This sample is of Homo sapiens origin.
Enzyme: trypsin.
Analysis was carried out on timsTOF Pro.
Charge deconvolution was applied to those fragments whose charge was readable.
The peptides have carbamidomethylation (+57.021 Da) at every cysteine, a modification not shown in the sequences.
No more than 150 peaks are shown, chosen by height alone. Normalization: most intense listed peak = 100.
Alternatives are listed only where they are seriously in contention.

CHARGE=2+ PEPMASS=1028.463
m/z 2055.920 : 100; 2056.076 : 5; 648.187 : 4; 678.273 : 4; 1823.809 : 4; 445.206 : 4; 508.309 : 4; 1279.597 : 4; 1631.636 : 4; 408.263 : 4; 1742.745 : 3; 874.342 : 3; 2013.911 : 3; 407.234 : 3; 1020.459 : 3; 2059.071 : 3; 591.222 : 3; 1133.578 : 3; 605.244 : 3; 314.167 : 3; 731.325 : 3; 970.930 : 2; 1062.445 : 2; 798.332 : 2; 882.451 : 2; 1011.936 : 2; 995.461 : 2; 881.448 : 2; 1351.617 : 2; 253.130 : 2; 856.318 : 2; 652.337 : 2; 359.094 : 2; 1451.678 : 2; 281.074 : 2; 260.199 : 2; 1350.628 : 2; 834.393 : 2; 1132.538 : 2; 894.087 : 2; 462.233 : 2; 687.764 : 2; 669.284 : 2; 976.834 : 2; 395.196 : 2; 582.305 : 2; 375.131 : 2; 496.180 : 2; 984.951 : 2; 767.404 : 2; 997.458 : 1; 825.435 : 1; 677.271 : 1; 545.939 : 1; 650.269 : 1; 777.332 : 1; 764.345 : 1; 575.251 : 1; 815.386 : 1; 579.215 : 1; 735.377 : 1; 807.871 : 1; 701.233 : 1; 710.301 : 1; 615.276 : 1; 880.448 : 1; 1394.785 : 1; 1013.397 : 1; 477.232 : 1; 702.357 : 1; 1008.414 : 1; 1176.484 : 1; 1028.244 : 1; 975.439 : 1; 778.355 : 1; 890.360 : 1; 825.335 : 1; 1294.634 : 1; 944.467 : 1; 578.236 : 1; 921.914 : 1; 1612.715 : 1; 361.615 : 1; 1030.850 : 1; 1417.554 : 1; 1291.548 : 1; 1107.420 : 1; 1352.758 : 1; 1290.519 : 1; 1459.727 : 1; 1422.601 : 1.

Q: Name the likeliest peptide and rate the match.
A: VDVMCTAFHDNEETFLK (99%)

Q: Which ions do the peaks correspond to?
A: 260.199 (y2), 508.309 (y4), 880.448 (y7), 995.461 (y8), 1132.538 (y9), 1279.597 (y10), 1350.628 (y11), 1451.678 (y12), 1742.745 (y14), 314.167 (b3), 445.206 (b4), 605.244 (b5), 777.332 (b7), 1176.484 (b10), 1290.519 (b11), 710.301 (b12^2), 825.335 (b14^2), 1823.809 (y15-H2O), 1631.636 (b14-H2O), 890.360 (b15-NH3^2), 2055.920 (prec)

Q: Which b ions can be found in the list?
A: b3, b4, b5, b7, b10, b11, b12 and b14.

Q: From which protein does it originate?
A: Albumin (ALB, P02768), residues 144 to 160.